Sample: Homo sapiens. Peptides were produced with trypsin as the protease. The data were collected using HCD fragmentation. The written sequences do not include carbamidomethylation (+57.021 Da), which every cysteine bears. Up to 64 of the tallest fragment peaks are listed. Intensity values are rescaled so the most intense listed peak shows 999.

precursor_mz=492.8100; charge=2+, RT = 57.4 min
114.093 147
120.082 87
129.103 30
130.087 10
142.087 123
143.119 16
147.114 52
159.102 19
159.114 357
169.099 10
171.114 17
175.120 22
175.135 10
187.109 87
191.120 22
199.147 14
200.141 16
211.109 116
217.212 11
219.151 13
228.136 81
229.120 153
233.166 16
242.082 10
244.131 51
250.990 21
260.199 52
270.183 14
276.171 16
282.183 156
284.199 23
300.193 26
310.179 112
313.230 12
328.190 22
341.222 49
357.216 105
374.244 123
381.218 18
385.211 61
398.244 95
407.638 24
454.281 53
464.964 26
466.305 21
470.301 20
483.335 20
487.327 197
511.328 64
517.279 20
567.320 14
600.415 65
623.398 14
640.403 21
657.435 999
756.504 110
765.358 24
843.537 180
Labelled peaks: [(147.11, "y(1) +K"), (260.20, "y(2) +I"), (374.24, "y(3) +N"), (487.33, "y(4) +L"), (600.42, "y(5) +I"), (657.44, "y(6) +G"), (756.50, "y(7) +V"), (843.54, "y(8) +S"), (142.09, "b(1) +[Acetyl]-V"), (229.12, "b(2) +S"), (328.19, "b(3) +V"), (385.21, "b(4) +G"), (129.10, "y(1)-H2O"), (130.09, "y(1)-NH3"), (357.22, "y(3)-NH3"), (470.30, "y(4)-NH3"), (640.40, "y(6)-NH3"), (211.11, "b(2)-H2O"), (310.18, "b(3)-H2O"), (114.09, "a(1)"), (300.19, "a(3)"), (143.12, "internal GI-CO"), (159.11, "internal SV-CO"), (169.10, "internal SV-H2O"), (171.11, "internal GI"), (187.11, "internal SV"), (200.14, "internal LN-CO"), (228.14, "internal LN"), (244.13, "internal SVG"), (270.18, "internal VGI"), (284.20, "internal GIL"), (341.22, "internal ILN"), (398.24, "internal GILN")]
Sequence: [Acetyl]-VSVGILNIK
How sure: high, 99%
Not ruled out: none found
PTMs: acetylation on the N-terminus
Molecular formula: C45H81N11O13
Theoretical neutral mass: 983.6015 Da
Intensity explained: 83%
Cleavages seen: 8 of 8
Species: Homo sapiens
Measured neutral mass: 983.605 Da
Order taken from the database: none